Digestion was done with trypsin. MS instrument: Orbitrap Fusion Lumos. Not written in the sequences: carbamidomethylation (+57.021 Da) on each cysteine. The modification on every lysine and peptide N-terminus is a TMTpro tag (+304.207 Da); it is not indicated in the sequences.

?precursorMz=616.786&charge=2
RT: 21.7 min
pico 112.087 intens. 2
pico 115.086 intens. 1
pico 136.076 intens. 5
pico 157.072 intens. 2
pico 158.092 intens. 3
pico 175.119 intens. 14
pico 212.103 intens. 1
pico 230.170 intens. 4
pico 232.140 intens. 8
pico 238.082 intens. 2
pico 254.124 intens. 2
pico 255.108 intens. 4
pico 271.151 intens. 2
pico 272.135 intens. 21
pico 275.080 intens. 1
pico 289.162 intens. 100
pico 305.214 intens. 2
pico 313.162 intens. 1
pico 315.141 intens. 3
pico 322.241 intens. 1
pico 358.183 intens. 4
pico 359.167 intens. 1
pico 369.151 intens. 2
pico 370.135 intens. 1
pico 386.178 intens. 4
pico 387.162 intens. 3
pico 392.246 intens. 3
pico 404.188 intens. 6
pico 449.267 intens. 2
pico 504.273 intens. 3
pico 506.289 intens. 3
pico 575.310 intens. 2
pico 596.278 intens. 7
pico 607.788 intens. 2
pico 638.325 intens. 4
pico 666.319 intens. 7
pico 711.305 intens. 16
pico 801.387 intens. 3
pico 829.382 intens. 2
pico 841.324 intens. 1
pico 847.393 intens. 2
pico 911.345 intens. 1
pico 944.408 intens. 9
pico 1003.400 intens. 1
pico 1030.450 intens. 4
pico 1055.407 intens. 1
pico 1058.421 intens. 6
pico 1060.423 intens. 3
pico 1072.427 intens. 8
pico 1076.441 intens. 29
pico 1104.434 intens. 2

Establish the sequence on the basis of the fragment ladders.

The precursor ion (m/z 616.786, charge 2+) has a neutral mass of 1231.557 Da.

Here is the y series, read from the C-terminus and starting from water plus a proton (19.018):
y1 175.119: +156.101 = R
y2 289.162: +114.043 = N
y3 404.188: +115.026 = maybe D
y? 841.324: +437.136 = a stretch of undetermined residues
From the final y ion to the full peptide (MH+): 391.24 = S with the terminal +304.21

b series, read from the N-terminus, starting from a proton (1.007):
b1 392.246: +391.239 = S with the terminal +304.21
b2 449.267: +57.021 = G
b3 506.289: +57.022 = G
b4 666.319: +160.030 = C(+57.02)
b5 829.382: +163.063 = Y
b6 944.408: +115.026 = maybe D
Last b ion to MH+ minus water: 270.15 = a gap consistent with N + R

Partial sequence: SGGCY[gap 115.026]NR.

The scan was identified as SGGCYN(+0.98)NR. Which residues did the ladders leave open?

115.026: N(+0.98), 115.027 by calculation
Total: 1231.558 Da calculated, 1231.557 Da from the precursor.

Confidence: very strong, 99%
Ion assignments: 112.087: R-NH3 immonium | 136.076: Y immonium | 158.092: y1-NH3 | 175.119: y1 | 271.151: y2-H2O | 272.135: y2-NH3 | 275.080: int(GGC) | 289.162: y2 | 305.214: intact tag | 386.178: y3-H2O | 387.162: y3-NH3 | 392.246: b1 | 404.188: y3 | 449.267: b2 | 506.289: b3 | 638.325: a4 | 666.319: b4 | 801.387: a5 | 829.382: b5 | 841.324: y7 | 944.408: b6